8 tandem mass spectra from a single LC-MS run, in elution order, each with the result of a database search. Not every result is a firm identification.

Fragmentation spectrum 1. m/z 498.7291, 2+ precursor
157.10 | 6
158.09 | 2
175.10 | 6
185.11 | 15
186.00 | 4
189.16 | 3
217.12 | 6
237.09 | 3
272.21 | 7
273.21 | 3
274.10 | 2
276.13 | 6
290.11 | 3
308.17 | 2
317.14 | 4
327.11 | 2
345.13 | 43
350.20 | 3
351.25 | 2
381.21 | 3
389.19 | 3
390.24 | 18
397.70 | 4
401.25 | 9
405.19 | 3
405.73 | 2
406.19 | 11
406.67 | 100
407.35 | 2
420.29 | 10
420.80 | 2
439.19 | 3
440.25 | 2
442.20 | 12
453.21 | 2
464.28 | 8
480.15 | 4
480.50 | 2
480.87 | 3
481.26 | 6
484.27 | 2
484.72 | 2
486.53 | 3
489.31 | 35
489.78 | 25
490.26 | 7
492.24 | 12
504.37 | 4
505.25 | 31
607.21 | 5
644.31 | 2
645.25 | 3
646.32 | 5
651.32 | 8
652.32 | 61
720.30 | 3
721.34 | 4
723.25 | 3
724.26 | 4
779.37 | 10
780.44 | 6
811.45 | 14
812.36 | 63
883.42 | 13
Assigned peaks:
| m/z | ion |
|---|---|
| 175.10 | y1+ |
| 290.11 | y2+ |
| 389.19 | y3+ |
| 504.37 | y4+ |
| 651.32 | y5+ |
| 779.37 | y6+ |
| 390.24 | y6++ |
| 217.12 | b2+ |
| 345.13 | b3+ |
| 492.24 | b4+ |
| 607.21 | b5+ |
| 157.10 | y1-H2O+ |
| 272.21 | y2-H2O+ |
| 327.11 | b3-H2O+ |
| 189.16 | a2+ |
| 317.14 | a3+ |
| 489.31 | precursor-H2O++ |
| 780.44 | y6+ M+1 |
What it could be:
* SEQFDVDR via the M+1 peak - 90%
Mods: none; Calculated mass: 994.4356 Da; Bond coverage: 6 of 7; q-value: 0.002; Species: Prymnesium parvum

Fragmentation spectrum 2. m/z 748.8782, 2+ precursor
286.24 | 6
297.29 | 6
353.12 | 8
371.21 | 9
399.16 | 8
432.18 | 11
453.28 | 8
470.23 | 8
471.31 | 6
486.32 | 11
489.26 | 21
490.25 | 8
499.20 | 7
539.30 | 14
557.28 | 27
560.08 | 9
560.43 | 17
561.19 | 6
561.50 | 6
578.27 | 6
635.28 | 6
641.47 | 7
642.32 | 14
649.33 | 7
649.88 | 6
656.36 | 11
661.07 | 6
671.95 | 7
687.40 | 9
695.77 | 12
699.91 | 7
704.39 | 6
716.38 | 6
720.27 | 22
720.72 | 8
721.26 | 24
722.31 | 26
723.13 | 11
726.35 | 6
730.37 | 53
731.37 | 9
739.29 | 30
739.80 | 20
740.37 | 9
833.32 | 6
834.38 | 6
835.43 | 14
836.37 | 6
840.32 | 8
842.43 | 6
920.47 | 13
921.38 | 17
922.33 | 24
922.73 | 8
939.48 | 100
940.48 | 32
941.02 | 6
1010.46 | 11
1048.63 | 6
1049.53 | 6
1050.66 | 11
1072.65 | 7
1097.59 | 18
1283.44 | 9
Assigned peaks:
| m/z | ion |
|---|---|
| 656.36 | y5+ |
| 842.43 | y7+ |
| 939.48 | y8+ |
| 470.23 | y8++ |
| 1010.46 | y9+ |
| 1097.59 | y10+ |
| 642.32 | y12++ |
| 399.16 | b4+ |
| 486.32 | b5+ |
| 840.32 | b9+ |
| 371.21 | a4+ |
| 539.30 | b6-H2O+ or y4-H2O+ |
| 557.28 | y4+ or b6+ |
| 921.38 | b10-H2O+ or y8-H2O+ |
| 739.29 | precursor-H2O++ |
| 940.48 | y8+ M+1 |
What it could be:
* IVGESAPGEVC(+57.02)HIK via the M+1 peak - 99%
Mods: carbamidomethylation on C11; Calculated mass: 1494.7501 Da; Bond coverage: 6 of 13; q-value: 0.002; Species: Prymnesium parvum

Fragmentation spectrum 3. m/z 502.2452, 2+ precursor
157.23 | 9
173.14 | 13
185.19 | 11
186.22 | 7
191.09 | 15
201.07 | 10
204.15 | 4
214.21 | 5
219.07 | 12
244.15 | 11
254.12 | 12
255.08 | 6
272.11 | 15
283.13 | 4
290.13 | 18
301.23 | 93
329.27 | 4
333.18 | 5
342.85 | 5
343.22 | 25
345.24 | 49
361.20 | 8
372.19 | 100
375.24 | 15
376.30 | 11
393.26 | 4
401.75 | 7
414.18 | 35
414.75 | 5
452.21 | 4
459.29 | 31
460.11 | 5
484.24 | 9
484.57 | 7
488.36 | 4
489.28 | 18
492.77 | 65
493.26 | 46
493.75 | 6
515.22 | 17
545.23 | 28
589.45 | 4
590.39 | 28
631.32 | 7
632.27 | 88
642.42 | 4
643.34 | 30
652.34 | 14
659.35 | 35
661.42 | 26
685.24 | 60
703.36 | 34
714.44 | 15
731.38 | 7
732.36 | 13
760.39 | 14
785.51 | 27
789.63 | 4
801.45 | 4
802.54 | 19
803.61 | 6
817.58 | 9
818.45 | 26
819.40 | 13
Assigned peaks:
| m/z | ion |
|---|---|
| 204.15 | y2+ |
| 301.23 | y3+ |
| 372.19 | y4+ |
| 459.29 | y5+ |
| 590.39 | y6+ |
| 661.42 | y7+ |
| 732.36 | y8+ |
| 201.07 | b2+ |
| 272.11 | b3+ |
| 343.22 | b4+ |
| 414.18 | b5+ |
| 545.23 | b6+ |
| 632.27 | b7+ |
| 703.36 | b8+ |
| 283.13 | y3-H2O+ |
| 643.34 | y7-H2O+ |
| 714.44 | y8-H2O+ |
| 254.12 | b3-H2O+ |
| 173.14 | a2+ |
| 244.15 | a3+ |
| 492.77 | precursor-H2O++ |
| 460.11 | y5+ M+1 |
What it could be:
* (+27.99)-ATAAAMSAPGK - 90%
Mods: formylation on the N-terminus; Calculated mass: 1002.4804 Da; Bond coverage: 8 of 10; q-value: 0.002; Species: Prymnesium parvum

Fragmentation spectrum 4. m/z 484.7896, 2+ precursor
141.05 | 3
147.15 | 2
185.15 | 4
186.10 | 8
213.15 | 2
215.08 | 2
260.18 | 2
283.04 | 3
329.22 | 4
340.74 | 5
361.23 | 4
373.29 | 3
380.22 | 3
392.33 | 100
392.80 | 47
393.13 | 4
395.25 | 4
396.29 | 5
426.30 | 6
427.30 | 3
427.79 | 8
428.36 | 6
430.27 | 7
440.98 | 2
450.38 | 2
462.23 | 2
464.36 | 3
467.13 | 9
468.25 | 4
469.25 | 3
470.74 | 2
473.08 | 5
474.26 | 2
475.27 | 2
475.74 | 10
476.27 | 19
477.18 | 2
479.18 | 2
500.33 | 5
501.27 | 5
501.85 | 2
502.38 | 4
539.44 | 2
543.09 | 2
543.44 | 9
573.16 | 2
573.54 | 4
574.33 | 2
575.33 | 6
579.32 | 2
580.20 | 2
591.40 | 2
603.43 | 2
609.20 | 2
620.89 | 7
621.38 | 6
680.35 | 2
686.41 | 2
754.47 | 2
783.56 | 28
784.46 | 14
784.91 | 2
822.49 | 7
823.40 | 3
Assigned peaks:
| m/z | ion |
|---|---|
| 147.15 | y1+ |
| 260.18 | y2+ |
| 373.29 | y3+ |
| 502.38 | y4+ |
| 686.41 | y6+ |
| 783.56 | y7+ |
| 392.33 | y7++ |
| 427.79 | y8++ |
| 186.10 | b3+ |
| 396.29 | b5+ |
| 467.13 | b6+ |
| 822.49 | b9+ |
| 475.74 | precursor-H2O++ |
| 784.46 | y7+ M+1 |
| 823.40 | b9+ M+1 |
What it could be:
* GGAPLAELLK - 99%
Mods: none; Calculated mass: 967.5702 Da; Bond coverage: 8 of 9; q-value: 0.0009; Species: Prymnesium parvum; Specificity: one end was not made by the enzyme

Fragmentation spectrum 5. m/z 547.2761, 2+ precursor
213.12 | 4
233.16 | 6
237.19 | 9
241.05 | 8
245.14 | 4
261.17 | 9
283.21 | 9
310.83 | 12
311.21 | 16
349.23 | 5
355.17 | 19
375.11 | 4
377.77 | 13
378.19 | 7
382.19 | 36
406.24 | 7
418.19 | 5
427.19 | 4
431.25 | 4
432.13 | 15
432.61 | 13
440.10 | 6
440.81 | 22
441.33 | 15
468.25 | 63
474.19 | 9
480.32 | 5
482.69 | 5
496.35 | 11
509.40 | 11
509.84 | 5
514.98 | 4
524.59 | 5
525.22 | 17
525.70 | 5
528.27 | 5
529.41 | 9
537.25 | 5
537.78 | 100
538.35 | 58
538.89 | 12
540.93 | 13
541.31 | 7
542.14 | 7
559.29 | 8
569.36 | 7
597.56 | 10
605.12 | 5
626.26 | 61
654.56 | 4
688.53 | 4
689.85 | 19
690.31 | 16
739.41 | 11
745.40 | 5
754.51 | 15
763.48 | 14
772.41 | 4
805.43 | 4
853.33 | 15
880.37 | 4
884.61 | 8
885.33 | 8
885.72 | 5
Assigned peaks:
| m/z | ion |
|---|---|
| 349.23 | y3+ |
| 406.24 | y4+ |
| 569.36 | y5+ |
| 626.26 | y6+ |
| 739.41 | y7+ |
| 853.33 | y8+ |
| 427.19 | y8++ |
| 241.05 | b2+ |
| 355.17 | b3+ |
| 468.25 | b4+ |
| 525.22 | b5+ |
| 745.40 | b7+ |
| 245.14 | y2-NH3+ |
| 213.12 | a2+ |
| 537.78 | precursor-H2O++ |
What it could be:
* (+27.99)-LVNIGYGSDK - 90%
Mods: formylation on the N-terminus; Calculated mass: 1092.5451 Da; Bond coverage: 6 of 9; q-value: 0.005; Species: Prymnesium parvum

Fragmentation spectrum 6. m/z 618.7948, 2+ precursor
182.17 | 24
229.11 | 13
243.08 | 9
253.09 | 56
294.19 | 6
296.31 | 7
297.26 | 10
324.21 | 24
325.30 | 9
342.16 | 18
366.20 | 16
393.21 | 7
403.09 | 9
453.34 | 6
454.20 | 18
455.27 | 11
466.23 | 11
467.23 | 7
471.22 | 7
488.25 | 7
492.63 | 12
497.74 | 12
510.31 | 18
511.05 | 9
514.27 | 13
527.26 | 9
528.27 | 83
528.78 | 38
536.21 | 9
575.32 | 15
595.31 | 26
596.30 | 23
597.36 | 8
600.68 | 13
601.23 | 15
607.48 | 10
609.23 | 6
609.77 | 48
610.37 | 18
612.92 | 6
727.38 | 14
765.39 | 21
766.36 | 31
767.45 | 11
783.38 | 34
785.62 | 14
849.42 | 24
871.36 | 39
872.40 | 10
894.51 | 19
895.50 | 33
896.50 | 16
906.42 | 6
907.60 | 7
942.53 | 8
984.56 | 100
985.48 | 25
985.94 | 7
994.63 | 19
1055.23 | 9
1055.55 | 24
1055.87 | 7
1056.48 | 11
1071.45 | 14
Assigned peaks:
| m/z | ion |
|---|---|
| 182.17 | y1+ |
| 253.09 | y2+ |
| 366.20 | y3+ |
| 727.38 | y6+ |
| 510.31 | b5+ |
| 871.36 | b8+ |
| 984.56 | b9+ |
| 1055.55 | b10+ |
| 528.27 | b10++ |
| 609.77 | precursor-H2O++ |
| 872.40 | b8+ M+1 |
| 985.48 | b9+ M+1 |
What it could be:
* DVASHDFVIAY - 60%

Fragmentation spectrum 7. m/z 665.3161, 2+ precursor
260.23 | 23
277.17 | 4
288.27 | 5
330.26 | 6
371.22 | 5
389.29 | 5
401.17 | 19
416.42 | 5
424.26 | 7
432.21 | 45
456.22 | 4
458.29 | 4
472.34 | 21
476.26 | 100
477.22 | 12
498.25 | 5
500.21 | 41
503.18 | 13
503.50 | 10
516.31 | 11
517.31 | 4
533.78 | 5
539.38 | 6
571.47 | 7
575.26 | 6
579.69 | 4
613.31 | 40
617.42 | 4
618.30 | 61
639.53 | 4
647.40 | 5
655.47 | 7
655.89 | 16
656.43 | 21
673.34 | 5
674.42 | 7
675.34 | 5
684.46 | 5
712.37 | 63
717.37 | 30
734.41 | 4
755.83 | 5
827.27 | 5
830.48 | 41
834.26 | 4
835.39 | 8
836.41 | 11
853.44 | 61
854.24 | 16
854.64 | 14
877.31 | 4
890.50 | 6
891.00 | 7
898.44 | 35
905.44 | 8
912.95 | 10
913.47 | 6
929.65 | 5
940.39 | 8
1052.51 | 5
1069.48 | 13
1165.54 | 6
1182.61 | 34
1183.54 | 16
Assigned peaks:
| m/z | ion |
|---|---|
| 260.23 | y2+ |
| 389.29 | y3+ |
| 476.26 | y4+ |
| 575.26 | y5+ |
| 905.44 | y8+ |
| 277.17 | b2+ |
| 424.26 | b3+ |
| 539.38 | b4+ |
| 853.44 | b7+ |
| 940.39 | b8+ |
| 1069.48 | b9+ |
| 1182.61 | b10+ |
| 371.22 | y3-H2O+ |
| 458.29 | y4-H2O+ |
| 835.39 | b7-H2O+ |
| 836.41 | b7-NH3+ |
| 1165.54 | b10-NH3+ |
| 655.89 | precursor-H2O++ |
| 477.22 | y4+ M+1 |
| 1183.54 | b10+ M+1 |
What it could be:
* LYFDQSVSELQ via the M+1 peak - 90%
Mods: none; Calculated mass: 1327.6296 Da; Bond coverage: 8 of 10; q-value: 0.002; Species: Prymnesium parvum

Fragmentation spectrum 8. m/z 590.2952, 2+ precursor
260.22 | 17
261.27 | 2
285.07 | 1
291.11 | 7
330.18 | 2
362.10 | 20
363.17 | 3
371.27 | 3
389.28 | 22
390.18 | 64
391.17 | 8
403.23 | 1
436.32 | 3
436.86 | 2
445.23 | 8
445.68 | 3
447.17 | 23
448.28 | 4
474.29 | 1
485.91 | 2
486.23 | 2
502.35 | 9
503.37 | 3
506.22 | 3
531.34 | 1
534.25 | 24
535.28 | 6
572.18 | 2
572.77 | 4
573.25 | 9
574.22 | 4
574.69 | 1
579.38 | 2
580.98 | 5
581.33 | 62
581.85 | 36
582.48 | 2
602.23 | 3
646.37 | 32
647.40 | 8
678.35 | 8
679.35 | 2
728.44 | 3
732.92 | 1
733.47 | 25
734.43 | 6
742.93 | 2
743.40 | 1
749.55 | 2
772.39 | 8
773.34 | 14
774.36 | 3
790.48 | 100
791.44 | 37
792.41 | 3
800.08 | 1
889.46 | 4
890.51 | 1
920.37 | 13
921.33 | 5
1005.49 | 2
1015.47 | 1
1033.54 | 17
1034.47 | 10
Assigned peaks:
| m/z | ion |
|---|---|
| 260.22 | y2+ |
| 389.28 | y3+ |
| 502.35 | y4+ |
| 646.37 | y6+ |
| 733.47 | y7+ |
| 790.48 | y8+ |
| 889.46 | y9+ |
| 445.23 | y9++ |
| 291.11 | b2+ |
| 390.18 | b3+ |
| 447.17 | b4+ |
| 534.25 | b5+ |
| 678.35 | b7+ |
| 920.37 | b9+ |
| 1033.54 | b10+ |
| 371.27 | y3-H2O+ |
| 772.39 | y8-H2O+ |
| 436.32 | y9-H2O++ |
| 573.25 | b6-H2O+ |
| 773.34 | b8-H2O+ |
| 362.10 | a3+ |
| 506.22 | a5+ |
| 1005.49 | a10+ |
| 581.33 | precursor-H2O++ |
| 391.17 | b3+ M+1 |
| 448.28 | b4+ M+1 |
| 503.37 | y4+ M+1 |
| 535.28 | b5+ M+1 |
| 574.22 | b6-H2O+ M+1 |
| 647.40 | y6+ M+1 |
| 679.35 | b7+ M+1 |
| 734.43 | y7+ M+1 |
| 774.36 | b8-H2O+ M+1 |
| 890.51 | y9+ M+1 |
| 921.33 | b9+ M+1 |
| 1034.47 | b10+ M+1 |
What it could be:
* (+27.99)-FDVGSGSIELK - 90%
Mods: formylation on the N-terminus; Calculated mass: 1178.5819 Da; Bond coverage: 8 of 10; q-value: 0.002; Species: Prymnesium parvum

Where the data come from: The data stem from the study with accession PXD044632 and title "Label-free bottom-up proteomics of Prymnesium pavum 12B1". The analysed material came from Prymnesium parvum. Experimental condition: strain: 12B1; material: lyophilized cell pellet; extract: tryptic peptides (urea/SDS lysate). Protease: trypsin. Data were collected with CID fragmentation on Orbitrap Fusion. Fragments were measured at unit resolution, so match them within 0.5 m/z.